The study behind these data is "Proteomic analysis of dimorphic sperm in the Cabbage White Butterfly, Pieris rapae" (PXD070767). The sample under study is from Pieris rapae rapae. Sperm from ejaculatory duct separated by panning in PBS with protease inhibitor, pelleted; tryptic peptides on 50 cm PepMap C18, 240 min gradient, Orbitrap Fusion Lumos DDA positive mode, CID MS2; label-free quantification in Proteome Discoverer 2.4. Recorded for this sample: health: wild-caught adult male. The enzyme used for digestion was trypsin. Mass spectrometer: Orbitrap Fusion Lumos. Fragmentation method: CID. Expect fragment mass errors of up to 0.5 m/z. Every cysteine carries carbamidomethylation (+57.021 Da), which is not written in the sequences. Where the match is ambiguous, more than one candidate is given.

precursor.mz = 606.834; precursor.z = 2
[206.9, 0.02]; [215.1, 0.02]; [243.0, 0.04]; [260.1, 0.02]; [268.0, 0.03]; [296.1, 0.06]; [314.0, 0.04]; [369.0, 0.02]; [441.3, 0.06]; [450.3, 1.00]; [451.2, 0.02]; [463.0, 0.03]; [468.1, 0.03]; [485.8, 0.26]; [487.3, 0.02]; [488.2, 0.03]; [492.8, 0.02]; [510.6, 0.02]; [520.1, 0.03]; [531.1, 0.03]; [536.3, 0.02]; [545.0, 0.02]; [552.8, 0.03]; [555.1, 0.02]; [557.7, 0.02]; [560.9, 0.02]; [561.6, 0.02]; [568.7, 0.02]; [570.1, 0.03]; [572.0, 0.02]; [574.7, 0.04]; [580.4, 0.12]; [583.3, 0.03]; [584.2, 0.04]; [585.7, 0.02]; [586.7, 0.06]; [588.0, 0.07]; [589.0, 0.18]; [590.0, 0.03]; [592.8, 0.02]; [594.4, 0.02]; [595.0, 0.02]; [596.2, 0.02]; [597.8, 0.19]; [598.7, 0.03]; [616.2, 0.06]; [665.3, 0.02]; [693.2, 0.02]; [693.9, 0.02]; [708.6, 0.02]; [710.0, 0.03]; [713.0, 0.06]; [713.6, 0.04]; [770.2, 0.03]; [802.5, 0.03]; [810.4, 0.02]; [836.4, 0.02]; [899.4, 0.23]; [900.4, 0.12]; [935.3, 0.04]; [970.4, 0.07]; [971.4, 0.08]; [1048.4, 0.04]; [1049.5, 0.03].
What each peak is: 215.1 a2; 243.0 b2; 260.1 y2; 296.1 b3-H2O; 314.0 b3; 450.3 y7++; 485.8 y8++; 597.8 precursor-H2O++; 616.2 y5; 899.4 y7; 900.4 y7 isotope; 935.3 b8-H2O; 970.4 y8; 1048.4 b9-H2O
Candidates:
1. EIAPWENIIK (99%)
PTMs: none
Chemical formula: C57H89N13O16
Monoisotopic mass: 1211.6550 Da
Intensity explained: 57%
Residues whose order the peaks leave open: E1-I2, P4-W5, E6-I8, I9-K10